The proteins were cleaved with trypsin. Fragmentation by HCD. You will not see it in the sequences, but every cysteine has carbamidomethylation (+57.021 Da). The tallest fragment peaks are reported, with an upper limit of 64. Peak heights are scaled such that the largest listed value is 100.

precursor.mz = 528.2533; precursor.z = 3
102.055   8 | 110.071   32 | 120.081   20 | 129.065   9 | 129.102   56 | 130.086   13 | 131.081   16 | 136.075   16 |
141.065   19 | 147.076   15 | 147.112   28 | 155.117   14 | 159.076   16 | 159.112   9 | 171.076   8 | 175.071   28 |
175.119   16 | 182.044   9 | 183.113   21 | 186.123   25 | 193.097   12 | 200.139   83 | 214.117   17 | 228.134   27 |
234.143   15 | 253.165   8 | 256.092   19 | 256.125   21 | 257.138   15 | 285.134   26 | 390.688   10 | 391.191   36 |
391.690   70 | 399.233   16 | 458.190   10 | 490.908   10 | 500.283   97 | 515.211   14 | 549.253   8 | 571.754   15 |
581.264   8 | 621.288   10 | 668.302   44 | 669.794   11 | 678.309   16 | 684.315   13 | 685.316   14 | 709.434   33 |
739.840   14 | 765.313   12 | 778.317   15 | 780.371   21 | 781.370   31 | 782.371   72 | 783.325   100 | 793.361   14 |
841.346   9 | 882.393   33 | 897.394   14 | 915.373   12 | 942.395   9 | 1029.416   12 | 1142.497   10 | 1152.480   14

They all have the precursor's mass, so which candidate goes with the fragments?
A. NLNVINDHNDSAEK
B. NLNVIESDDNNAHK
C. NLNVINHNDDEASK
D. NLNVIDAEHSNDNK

Result: C, NLNVINHNDDEASK.

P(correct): 99%
Explained peaks: [(102.055, "E immonium"), (110.071, "H immonium"), (129.102, "y1-18"), (130.086, "y1-17"), (147.112, "y1"), (200.139, "a2"), (228.134, "b2"), (234.143, "y2"), (458.190, "y8^2+"), (515.211, "y9^2+"), (549.253, "y5"), (571.754, "y10^2+"), (621.288, "y11^2+"), (669.794, "y12-17^2+"), (678.309, "y12^2+"), (778.317, "y7"), (915.373, "y8"), (1029.416, "y9"), (1142.497, "y10")]